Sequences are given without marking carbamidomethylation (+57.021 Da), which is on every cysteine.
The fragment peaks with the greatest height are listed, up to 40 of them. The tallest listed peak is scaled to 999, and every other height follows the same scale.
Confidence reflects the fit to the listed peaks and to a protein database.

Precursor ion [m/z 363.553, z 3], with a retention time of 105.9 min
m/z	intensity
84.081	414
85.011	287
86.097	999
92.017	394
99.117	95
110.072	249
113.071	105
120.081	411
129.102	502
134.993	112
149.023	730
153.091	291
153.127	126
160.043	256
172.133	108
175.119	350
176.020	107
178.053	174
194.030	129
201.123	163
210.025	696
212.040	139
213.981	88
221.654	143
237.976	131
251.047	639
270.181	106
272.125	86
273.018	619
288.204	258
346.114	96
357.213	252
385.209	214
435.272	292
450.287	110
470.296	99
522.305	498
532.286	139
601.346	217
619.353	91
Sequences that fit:
* LKDIPSFIR - 99%
Modifications: none | Molecular formula: C51H85N13O13 | Calculated mass: 1087.6390 Da | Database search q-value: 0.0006 | Precursor neutral mass: 1087.637 Da | Order taken from the database: L1-D3
Marked peaks: imm. K-17 84.081, imm. L/I 86.097, imm. F 120.081, y1 175.119, y2 288.204, b3 357.213, y3 435.272, b4 470.296, y4 522.305, y5-18 601.346, y5 619.353

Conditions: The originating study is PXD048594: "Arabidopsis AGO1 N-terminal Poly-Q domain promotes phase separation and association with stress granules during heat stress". Biological source: Arabidopsis thaliana. GFP-AGO1 was immunoprecipitated from Arabidopsis seedlings after 1 h heat stress at 37°C and its interacting proteins were identified by mass spectrometry. Enrichment was measured against Col-0 and GFP-only control IPs. Conditions of this sample: material: seedlings, GFP immunoprecipitate. Protease used: trypsin. The spectra were recorded on Q Exactive Plus.